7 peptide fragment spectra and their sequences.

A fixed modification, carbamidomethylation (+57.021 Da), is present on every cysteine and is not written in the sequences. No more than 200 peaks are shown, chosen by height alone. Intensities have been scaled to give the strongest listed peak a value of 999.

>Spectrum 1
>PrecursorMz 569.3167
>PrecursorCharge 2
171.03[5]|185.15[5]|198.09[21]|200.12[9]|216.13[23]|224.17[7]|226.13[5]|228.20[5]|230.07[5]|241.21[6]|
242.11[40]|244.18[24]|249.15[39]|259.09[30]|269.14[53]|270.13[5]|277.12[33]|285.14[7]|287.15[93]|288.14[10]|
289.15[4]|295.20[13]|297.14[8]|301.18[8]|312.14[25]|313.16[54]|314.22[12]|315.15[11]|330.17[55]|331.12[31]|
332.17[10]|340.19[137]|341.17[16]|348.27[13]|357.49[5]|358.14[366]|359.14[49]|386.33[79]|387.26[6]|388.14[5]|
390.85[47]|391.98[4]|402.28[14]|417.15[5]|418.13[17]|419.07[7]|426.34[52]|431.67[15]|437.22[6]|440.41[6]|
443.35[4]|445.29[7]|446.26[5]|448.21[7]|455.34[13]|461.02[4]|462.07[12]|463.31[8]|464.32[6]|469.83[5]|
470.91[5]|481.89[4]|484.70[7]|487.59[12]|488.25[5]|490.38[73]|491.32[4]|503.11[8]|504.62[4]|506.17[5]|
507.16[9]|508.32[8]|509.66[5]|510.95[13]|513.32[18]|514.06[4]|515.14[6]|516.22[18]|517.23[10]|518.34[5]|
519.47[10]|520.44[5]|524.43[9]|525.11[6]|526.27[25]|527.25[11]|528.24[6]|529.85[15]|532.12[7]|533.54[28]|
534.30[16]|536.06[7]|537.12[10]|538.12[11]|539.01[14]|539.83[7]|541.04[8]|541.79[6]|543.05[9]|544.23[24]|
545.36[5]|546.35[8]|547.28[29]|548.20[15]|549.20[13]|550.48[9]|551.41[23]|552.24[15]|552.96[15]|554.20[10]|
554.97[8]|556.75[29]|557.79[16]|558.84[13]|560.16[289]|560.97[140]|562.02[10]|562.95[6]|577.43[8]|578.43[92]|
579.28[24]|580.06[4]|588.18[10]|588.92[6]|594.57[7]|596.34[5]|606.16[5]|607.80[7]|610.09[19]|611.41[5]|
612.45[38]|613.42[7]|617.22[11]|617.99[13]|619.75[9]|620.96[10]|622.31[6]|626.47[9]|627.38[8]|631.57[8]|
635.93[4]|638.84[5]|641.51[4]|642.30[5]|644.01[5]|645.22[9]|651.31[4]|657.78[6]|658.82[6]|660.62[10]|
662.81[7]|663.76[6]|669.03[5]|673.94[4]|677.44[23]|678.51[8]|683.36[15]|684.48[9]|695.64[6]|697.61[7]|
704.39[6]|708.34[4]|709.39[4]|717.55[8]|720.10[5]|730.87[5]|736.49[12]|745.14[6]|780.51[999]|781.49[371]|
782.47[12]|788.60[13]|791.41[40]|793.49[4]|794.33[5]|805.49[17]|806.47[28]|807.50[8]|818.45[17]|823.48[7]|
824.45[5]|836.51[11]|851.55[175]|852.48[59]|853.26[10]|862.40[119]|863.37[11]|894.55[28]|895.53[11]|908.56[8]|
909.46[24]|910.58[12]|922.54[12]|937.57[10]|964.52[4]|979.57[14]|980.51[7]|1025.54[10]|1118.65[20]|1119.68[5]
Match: ASGAAPAPISAPK (confidence 99%)
Mods: none
Formula: C50H84N14O16
Theoretical neutral mass: 1136.6190 Da
Mass error: -0.1 ppm
Intensity explained: 58%
Bonds covered: 6 of 12
Peak identities: 780.51 = y8, 781.49 = y8 13C, 358.14 = b5, 560.16 = prec-18^2, 851.55 = y9, 340.19 = b5-18, 287.15 = b4, 490.38 = y11^2, 852.48 = y9 13C, 330.17 = a5, 269.14 = b4-18, 426.34 = y9^2, 359.14 = b5 13C, 390.85 = y8^2, 612.45 = y6, 259.09 = a4, 894.55 = b11, 806.47 = b10-17, 526.27 = b7, 244.18 = y2, 216.13 = b3, 198.09 = b3-18, 527.25 = b7 13C, 895.53 = b11 13C, 807.50 = b10-17 13C, 613.42 = y6 13C

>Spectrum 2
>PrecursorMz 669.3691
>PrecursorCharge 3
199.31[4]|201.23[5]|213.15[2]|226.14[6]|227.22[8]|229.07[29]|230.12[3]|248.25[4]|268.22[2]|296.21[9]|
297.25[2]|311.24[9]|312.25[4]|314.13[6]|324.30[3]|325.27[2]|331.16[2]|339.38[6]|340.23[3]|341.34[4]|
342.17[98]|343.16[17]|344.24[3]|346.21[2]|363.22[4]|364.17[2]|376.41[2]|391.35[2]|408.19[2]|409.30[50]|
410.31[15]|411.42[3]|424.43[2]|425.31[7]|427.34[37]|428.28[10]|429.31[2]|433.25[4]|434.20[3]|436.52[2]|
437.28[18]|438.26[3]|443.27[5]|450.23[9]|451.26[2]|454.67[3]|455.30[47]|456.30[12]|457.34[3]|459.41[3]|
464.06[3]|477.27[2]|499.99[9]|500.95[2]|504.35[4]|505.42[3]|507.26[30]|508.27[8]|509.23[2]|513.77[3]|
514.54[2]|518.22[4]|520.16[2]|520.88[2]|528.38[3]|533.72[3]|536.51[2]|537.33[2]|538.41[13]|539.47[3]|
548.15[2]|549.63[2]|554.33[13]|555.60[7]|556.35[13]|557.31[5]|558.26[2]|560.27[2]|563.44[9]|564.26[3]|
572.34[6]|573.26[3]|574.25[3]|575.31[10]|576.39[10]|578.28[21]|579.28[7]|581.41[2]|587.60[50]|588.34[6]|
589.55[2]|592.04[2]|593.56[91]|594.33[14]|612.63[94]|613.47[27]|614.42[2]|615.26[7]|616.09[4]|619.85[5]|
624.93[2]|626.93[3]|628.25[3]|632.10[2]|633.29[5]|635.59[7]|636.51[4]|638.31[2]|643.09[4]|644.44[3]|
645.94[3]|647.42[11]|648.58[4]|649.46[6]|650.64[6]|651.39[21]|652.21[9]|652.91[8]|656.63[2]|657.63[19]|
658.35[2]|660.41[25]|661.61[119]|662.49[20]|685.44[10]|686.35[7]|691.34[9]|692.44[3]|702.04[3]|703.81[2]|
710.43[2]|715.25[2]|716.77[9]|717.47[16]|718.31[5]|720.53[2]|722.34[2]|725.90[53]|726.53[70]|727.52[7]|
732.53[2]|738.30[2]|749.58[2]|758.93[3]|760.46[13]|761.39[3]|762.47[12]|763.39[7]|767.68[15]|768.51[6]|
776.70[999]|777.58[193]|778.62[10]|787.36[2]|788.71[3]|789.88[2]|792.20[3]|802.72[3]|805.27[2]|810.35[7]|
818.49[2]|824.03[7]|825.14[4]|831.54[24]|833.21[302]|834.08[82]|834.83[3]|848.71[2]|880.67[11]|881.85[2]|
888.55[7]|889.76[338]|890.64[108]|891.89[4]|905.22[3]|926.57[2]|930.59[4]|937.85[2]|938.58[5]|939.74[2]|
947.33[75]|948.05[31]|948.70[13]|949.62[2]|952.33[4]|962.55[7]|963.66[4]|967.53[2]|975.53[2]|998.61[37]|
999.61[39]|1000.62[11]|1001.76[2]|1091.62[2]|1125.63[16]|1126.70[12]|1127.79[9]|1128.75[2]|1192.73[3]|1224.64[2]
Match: IDLITEPNAISQHDAIKK (confidence 90%)
Mods: none
Formula: C88H148N24O29
Theoretical neutral mass: 2005.0844 Da
Mass error: +0.5 ppm
Intensity explained: 58%
Bonds covered: 7 of 17
Peak identities: 776.70 = y14^2, 889.76 = y16^2, 833.21 = y15^2, 661.61 = y12^2, 342.17 = b3, 612.63 = y11^2, 593.56 = y16^3, 947.33 = y17^2, 725.90 = y13^2, 455.30 = b4, 427.34 = a4, 229.07 = b2, 456.30 = b4 13C

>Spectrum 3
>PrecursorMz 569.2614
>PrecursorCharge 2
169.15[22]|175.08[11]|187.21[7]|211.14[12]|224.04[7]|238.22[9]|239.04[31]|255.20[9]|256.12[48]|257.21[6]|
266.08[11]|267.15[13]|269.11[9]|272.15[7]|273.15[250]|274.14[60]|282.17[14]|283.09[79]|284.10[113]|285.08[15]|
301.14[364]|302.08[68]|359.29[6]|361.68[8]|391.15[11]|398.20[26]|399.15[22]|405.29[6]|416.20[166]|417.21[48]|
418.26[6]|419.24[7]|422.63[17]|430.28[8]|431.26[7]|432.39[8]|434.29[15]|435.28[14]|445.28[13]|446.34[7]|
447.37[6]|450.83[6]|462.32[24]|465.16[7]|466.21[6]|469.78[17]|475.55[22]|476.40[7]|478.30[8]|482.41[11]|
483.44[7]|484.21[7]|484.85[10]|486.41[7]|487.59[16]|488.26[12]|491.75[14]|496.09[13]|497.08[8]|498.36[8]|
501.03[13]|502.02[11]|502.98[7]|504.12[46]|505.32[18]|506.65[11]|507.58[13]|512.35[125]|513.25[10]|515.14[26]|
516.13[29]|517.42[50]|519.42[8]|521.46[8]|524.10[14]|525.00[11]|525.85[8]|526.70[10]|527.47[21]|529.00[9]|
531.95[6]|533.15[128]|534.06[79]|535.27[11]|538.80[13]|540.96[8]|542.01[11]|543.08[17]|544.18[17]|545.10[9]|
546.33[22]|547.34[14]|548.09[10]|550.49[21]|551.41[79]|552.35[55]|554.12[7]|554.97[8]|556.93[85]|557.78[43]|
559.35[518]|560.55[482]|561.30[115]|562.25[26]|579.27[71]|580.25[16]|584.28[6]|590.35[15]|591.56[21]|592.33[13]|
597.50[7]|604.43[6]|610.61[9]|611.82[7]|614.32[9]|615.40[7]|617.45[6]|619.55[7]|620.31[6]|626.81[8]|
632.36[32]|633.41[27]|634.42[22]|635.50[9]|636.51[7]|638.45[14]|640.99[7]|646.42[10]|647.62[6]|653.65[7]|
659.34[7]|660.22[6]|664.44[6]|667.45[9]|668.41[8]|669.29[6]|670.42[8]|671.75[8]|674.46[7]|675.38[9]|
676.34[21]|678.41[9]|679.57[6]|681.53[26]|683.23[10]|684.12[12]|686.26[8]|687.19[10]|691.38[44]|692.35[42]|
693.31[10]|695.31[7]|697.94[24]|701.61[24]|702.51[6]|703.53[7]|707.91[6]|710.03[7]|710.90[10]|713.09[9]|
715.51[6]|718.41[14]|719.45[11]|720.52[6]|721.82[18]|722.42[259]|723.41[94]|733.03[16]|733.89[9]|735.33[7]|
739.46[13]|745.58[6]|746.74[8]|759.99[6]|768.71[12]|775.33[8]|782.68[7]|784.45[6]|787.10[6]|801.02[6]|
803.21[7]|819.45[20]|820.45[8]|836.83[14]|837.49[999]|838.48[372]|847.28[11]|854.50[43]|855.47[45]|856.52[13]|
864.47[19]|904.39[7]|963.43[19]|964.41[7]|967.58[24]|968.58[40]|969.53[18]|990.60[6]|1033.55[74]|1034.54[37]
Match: NWDYPGMVR (confidence 99%)
Mods: none
Formula: C51H72N14O14S
Theoretical neutral mass: 1136.5073 Da
Mass error: +0.8 ppm
Intensity explained: 51%
Bonds covered: 5 of 8
Peak identities: 837.49 = y7, 559.35 = y5, 838.48 = y7 13C, 301.14 = b2, 722.42 = y6, 273.15 = a2, 416.20 = b3, 512.35 = y8^2, 284.10 = b2-17, 723.41 = y6 13C, 283.09 = b2-18, 579.27 = b4, 417.21 = b3 13C, 256.12 = y2-18, 398.20 = b3-18, 462.32 = y4, 676.34 = b5, 819.45 = y7-18, 580.25 = b4 13C, 820.45 = y7-18 13C

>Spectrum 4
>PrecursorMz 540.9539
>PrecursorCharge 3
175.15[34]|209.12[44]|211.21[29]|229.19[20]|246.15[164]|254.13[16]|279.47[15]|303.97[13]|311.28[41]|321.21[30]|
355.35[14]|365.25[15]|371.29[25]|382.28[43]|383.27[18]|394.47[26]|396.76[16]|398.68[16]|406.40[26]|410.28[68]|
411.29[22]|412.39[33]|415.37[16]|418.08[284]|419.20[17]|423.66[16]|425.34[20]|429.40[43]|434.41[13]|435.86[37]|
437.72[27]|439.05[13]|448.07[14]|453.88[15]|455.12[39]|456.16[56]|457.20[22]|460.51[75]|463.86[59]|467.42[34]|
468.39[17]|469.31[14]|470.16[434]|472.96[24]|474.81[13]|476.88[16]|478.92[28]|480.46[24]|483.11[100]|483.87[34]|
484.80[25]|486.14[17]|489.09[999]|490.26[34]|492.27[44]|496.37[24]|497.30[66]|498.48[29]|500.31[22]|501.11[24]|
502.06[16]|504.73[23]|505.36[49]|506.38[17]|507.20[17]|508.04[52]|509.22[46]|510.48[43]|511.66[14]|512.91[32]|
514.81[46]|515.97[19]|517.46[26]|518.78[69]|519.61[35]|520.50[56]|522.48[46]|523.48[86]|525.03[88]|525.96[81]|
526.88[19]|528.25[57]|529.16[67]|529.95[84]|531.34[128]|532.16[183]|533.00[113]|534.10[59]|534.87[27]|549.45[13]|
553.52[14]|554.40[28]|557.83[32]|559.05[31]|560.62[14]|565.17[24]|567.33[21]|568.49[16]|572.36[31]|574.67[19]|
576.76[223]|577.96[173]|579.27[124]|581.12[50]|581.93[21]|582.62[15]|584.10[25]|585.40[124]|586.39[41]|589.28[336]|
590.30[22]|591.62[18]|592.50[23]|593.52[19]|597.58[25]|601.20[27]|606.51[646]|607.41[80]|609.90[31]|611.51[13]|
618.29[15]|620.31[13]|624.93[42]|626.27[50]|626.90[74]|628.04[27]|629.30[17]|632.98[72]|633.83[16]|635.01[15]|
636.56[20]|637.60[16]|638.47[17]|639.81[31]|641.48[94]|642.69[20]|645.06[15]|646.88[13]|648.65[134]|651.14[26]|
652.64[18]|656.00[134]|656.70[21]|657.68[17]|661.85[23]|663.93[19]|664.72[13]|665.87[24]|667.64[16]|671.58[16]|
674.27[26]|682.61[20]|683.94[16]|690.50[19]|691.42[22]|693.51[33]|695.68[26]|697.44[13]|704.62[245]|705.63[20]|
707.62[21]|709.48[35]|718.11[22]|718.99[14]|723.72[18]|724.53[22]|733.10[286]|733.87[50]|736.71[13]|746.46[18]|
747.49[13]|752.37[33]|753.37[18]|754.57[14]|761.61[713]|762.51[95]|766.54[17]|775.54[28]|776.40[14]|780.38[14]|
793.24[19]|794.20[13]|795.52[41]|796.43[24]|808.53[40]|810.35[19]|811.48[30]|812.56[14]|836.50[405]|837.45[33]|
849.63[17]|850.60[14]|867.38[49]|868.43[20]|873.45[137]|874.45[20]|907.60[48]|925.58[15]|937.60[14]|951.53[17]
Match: VGGPVGGNATGLSAAHAGK (confidence 99%)
Mods: none
Formula: C68H113N23O23
Theoretical neutral mass: 1619.8380 Da
Mass error: +1.2 ppm
Intensity explained: 34%
Bonds covered: 9 of 18
Peak identities: 489.09 = y17^3, 761.61 = y18^2, 606.51 = y14^2, 470.16 = y16^3, 733.10 = y17^2, 704.62 = y16^2, 656.00 = y15^2, 483.11 = y5 or y17-18^3, 641.48 = y7, 410.28 = b5, 867.38 = b11, 811.48 = y9, 554.40 = y6, 411.29 = b5 13C, 868.43 = b11 13C, 812.56 = y9 13C

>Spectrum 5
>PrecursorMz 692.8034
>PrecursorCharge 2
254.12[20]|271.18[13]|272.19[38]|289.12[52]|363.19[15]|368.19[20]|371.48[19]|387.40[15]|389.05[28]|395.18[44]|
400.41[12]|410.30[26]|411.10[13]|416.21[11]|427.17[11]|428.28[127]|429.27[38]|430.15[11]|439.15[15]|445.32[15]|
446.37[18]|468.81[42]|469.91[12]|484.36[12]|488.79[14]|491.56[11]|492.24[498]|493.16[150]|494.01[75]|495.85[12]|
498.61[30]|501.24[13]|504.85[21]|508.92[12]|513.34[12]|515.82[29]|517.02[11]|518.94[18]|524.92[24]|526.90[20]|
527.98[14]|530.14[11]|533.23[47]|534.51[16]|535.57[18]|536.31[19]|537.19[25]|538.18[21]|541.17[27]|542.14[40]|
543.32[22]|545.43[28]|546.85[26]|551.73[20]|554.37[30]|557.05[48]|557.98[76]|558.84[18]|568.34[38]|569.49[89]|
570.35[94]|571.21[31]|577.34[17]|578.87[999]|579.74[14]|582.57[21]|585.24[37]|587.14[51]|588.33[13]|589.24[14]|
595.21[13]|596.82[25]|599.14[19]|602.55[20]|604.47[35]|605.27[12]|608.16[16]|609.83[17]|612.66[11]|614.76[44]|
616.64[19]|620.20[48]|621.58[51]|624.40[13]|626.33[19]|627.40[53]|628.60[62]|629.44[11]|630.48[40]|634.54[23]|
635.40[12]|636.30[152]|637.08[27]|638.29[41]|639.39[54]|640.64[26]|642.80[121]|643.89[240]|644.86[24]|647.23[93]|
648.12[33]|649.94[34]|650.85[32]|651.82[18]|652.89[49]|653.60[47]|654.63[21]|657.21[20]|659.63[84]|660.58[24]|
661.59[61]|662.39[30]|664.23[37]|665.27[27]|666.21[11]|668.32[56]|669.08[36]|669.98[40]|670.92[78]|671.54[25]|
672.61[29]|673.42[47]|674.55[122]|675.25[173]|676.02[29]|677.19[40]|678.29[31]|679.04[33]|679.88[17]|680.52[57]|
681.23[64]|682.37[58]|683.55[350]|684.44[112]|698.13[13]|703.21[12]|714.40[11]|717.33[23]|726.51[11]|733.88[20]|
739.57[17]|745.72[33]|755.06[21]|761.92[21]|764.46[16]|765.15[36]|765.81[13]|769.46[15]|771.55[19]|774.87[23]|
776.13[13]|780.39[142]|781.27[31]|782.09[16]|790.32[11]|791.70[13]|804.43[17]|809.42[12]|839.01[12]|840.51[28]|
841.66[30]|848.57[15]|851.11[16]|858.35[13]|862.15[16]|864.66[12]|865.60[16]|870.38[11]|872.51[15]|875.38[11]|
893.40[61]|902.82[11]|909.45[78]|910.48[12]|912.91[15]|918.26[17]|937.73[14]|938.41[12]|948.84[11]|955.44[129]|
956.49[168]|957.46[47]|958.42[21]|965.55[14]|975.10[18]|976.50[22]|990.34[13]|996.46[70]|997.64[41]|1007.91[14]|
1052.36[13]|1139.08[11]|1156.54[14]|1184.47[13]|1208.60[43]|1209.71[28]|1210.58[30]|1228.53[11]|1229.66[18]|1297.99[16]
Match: IDCSECKPGYR (confidence 99%)
Mods: only the fixed ones
Formula: C56H89N17O20S2
Theoretical neutral mass: 1383.5911 Da
Mass error: +0.8 ppm
Intensity explained: 33%
Bonds covered: 9 of 10
Peak identities: 578.87 = y9^2, 492.24 = y4, 683.55 = prec-18^2, 636.30 = y10^2, 493.16 = y4 13C, 780.39 = y6, 909.45 = y7, 996.46 = y8, 893.40 = b7, 587.14 = b5-18, 395.18 = y3, 997.64 = y8 13C, 765.15 = b6, 781.27 = y6 13C, 1210.58 = b10, 389.05 = b3, 588.33 = b5-18 13C, 910.48 = y7 13C

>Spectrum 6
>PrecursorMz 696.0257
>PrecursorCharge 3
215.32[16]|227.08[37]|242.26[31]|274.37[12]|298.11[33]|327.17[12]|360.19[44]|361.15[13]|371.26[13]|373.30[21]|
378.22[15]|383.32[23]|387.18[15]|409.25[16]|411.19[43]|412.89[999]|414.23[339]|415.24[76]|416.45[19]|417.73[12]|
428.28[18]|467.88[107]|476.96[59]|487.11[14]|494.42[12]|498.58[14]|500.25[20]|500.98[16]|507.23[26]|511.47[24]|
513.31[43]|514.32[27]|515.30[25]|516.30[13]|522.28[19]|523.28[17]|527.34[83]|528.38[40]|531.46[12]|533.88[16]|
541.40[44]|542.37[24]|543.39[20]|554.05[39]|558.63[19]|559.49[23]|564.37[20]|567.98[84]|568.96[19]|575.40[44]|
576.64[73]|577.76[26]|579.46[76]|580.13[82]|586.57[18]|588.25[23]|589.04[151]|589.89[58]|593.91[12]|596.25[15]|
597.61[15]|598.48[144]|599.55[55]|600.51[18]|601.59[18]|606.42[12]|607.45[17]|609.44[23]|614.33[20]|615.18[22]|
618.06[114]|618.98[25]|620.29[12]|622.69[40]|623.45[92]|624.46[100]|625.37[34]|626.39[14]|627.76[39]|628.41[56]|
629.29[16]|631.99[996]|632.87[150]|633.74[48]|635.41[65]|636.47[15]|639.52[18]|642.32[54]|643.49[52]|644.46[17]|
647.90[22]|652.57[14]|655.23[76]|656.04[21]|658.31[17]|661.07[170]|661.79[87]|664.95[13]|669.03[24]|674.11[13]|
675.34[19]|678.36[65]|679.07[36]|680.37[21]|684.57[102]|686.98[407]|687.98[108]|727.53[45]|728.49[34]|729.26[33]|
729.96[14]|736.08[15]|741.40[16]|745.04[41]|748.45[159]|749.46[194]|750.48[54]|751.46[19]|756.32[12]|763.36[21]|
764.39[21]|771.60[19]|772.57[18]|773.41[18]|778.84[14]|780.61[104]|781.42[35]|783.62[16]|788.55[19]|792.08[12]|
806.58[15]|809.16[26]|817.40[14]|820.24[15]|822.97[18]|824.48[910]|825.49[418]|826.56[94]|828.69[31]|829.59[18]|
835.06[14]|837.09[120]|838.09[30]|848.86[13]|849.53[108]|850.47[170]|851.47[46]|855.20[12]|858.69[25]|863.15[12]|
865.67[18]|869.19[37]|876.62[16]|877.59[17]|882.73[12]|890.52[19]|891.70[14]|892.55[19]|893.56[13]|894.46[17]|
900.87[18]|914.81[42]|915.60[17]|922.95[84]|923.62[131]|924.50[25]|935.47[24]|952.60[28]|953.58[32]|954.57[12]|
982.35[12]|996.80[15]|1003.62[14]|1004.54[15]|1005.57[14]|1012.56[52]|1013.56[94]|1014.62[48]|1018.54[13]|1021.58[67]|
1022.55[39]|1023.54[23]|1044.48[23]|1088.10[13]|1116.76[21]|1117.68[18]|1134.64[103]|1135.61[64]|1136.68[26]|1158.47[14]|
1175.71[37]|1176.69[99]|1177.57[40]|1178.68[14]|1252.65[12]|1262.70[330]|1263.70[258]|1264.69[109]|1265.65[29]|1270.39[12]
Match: LQEEKFDMLQPEAIPAAR (confidence 99%)
Mods: none
Formula: C92H148N24O29S
Theoretical neutral mass: 2085.0565 Da
Mass error: -0.6 ppm
Intensity explained: 48%
Bonds covered: 9 of 17
Peak identities: 412.89 = y8^2, 631.99 = b10^2, 824.48 = y8, 825.49 = y8 13C, 414.23 = y4, 1262.70 = b10, 1263.70 = b10 13C, 598.48 = y6, 837.09 = b14^2, 849.53 = y15-18^2, 467.88 = y9-18^2, 780.61 = b13^2, 1134.64 = b9, 567.98 = b9^2, 922.95 = y16^2, 527.34 = y5, 415.24 = y4 13C, 1021.58 = b8, 1135.61 = b9 13C, 476.96 = y9^2, 628.41 = b5, 599.55 = y6 13C, 727.53 = y7, 1022.55 = b8 13C, 242.26 = b2, 952.60 = y9, 680.37 = b11^2, 629.29 = b5 13C

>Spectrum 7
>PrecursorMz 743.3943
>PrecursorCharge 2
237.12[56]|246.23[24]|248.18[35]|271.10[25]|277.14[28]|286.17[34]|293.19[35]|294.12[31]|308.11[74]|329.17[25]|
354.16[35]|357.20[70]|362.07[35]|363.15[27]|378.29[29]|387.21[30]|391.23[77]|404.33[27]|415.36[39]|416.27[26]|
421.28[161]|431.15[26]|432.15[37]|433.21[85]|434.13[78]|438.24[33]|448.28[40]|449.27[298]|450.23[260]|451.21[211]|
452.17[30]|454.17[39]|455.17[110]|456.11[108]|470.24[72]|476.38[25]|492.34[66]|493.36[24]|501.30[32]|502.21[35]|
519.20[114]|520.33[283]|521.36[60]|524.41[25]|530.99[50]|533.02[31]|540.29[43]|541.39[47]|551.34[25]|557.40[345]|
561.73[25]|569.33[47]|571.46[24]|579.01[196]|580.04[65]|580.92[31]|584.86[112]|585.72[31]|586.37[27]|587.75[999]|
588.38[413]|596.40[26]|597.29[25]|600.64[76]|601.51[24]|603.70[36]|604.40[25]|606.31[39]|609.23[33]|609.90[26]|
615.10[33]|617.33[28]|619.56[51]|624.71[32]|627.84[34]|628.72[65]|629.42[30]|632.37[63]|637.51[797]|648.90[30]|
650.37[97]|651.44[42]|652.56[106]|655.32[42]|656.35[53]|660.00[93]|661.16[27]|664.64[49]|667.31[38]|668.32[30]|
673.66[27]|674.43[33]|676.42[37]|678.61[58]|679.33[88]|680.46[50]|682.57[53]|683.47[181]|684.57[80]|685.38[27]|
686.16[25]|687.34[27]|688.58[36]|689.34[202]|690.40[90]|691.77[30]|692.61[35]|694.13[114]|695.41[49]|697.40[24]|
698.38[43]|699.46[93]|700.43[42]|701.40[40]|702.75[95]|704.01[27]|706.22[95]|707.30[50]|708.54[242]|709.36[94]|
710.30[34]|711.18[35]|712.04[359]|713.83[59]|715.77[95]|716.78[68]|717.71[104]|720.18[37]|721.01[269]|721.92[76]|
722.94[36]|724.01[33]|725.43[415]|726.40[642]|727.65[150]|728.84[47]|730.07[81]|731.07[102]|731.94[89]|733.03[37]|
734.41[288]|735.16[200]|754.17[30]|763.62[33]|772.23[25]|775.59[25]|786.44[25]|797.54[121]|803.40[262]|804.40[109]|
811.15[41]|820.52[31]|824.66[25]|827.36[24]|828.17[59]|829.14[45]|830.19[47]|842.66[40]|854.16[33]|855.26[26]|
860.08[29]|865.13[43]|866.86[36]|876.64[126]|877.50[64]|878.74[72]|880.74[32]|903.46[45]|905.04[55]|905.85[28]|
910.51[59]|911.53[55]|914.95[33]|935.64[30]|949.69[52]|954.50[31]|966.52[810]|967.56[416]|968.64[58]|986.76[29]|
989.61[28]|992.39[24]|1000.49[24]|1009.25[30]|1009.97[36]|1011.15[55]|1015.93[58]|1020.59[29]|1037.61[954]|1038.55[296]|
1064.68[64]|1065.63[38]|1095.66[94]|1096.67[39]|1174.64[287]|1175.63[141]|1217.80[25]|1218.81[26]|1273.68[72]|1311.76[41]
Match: VLVHAYNGIQSER (confidence 99%)
Mods: none
Formula: C65H104N20O20
Theoretical neutral mass: 1484.7736 Da
Mass error: +0.3 ppm
Intensity explained: 39%
Bonds covered: 11 of 12
Peak identities: 587.75 = y10^2, 1037.61 = y9, 966.52 = y8, 637.51 = y11^2, 449.27 = b4, 1038.55 = y9 13C, 734.41 = prec-18^2, 1174.64 = y10, 520.33 = b5, 803.40 = y7, 689.34 = y6, 683.47 = b6, 421.28 = a4, 1175.63 = y10 13C, 797.54 = b7, 694.13 = y12^2, 519.20 = y4, 804.40 = y7 13C, 1095.66 = b10, 690.40 = y6 13C, 684.57 = b6 13C, 391.23 = y3, 1273.68 = y11, 492.34 = a5, 632.37 = y5, 521.36 = b5 13C, 1311.76 = b12, 1096.67 = b10 13C, 286.17 = y2-18, 501.30 = y4-18

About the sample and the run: Source species: Chlamydomonas reinhardtii. The proteins underwent trypsin digestion. Low-resolution MS/MS; allow 0.5 m/z on fragment masses.